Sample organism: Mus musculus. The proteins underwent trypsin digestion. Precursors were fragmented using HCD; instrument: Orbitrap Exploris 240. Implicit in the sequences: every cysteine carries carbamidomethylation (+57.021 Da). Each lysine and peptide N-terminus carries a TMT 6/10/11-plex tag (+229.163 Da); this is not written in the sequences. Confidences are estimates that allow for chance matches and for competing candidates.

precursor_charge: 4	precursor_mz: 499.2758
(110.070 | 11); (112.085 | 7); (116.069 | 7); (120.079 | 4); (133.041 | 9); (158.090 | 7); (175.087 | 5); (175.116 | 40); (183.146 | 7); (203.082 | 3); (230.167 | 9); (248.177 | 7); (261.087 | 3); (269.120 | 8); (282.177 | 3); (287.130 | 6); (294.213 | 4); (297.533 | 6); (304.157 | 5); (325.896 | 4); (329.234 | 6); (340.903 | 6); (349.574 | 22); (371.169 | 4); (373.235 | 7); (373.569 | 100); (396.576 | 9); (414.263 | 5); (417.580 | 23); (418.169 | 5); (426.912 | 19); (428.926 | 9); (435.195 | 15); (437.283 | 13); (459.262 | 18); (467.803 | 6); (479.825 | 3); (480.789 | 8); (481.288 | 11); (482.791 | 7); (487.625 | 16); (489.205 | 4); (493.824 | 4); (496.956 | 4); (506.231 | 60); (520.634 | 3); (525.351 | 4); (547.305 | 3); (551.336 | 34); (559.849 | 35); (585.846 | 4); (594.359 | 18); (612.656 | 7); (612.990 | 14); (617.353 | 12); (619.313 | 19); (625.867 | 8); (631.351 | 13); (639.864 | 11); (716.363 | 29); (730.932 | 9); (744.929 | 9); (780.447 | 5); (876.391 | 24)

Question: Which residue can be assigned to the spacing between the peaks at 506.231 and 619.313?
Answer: The match is leucine or isoleucine (L/I): gap 113.082, residue mass 113.084.

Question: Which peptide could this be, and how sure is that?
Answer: KFRLDCPLAMER
Match confidence: 99%

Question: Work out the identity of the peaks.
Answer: {"112.085": "R-NH3 immonium", "120.079": "F immonium", "133.041": "C(cam) immonium", "158.090": "y1-NH3", "175.087": "internal AM-CO", "175.116": "y1", "203.082": "internal AM", "230.167": "whole tag", "261.087": "internal ME", "282.177": "internal PLA", "287.130": "y2-NH3", "294.213": "b1 2+", "297.533": "b3 3+", "304.157": "y2", "371.169": "internal CPL", "373.569": "b5 3+", "418.169": "y3-NH3", "426.912": "b6 3+", "435.195": "y3", "437.283": "b3-NH3 2+", "459.262": "b7 3+", "489.205": "y4-NH3", "493.824": "b4-NH3 2+", "496.956": "b8 3+", "506.231": "y4", "520.634": "b9 3+", "551.336": "b5-NH3 2+", "559.849": "b5 2+", "619.313": "y5", "631.351": "b6-NH3 2+", "639.864": "b6 2+", "716.363": "y6", "744.929": "b8 2+", "780.447": "b9 2+", "876.391": "y7"}

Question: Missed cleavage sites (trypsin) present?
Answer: 2 in total, after K1 and R3.

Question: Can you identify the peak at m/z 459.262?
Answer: m/z 459.262 is labelled b7 3+, which refers to the first 7 residues (KFRLDCP), charge 3+.